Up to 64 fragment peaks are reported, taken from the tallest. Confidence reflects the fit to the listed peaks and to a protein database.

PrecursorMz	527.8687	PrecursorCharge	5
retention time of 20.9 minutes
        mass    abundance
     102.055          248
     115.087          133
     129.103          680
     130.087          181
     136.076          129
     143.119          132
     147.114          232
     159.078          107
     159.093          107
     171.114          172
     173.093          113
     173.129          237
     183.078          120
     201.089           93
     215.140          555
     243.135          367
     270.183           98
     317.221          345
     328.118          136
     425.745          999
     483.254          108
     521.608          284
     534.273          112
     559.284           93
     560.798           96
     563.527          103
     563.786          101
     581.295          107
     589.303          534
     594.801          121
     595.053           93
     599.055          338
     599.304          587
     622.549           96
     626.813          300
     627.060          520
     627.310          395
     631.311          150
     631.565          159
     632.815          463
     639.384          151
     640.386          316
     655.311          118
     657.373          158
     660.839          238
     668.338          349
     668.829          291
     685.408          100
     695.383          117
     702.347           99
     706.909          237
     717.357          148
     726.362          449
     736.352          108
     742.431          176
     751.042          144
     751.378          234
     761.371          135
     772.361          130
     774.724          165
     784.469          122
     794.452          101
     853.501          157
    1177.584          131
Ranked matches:
- LEAATGKGEKEWASPDDYRVDLGK	secure
PTMs: none | Formula: C115H179N31O40 | Calculated mass: 2634.2926 Da | Error: +5.5 ppm | Matched intensity: 46% | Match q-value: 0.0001 | Species: Acididesulfobacillus acetoxydans | Precursor neutral mass: 2634.307 Da | Stretches of unproven order: L1-E2, G6-E11, P15-D16, Y18-R19, V20-D21, L22-G23
Matched peaks:
mz,ion
425.75,y(7) 2+
129.10,y(1)-H2O
215.14,a(2)
589.30,y(10) 2+
632.82,y(11) 2+
243.14,b(2)
668.34,y(12) 2+
317.22,y(3)
102.06,E immonium
751.38,y(20) 3+ 13C
147.11,y(1)
130.09,y(1)-NH3
774.72,y(21) 3+
717.36,y(19) 3+
751.04,y(20) 3+
328.12,internal-PDD
761.37,y(13) 2+
1177.58,y(10)
136.08,Y immonium
534.27,internal-DYRV
483.25,y(8) 2+
159.09,W immonium
702.35,b(19) 3+

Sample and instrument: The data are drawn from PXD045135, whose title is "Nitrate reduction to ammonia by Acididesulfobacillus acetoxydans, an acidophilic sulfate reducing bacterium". The material is from Acididesulfobacillus acetoxydans. Recorded for this sample: strain: DSM 29876; material: cells; medium: anoxic basal medium with glycerol and yeast extract; time: mid-exponential phase; treatment: nitrate as electron acceptor (20 mM nitrate). Cleaved with trypsin. Spectra were recorded on Orbitrap Exploris 480 using HCD fragmentation.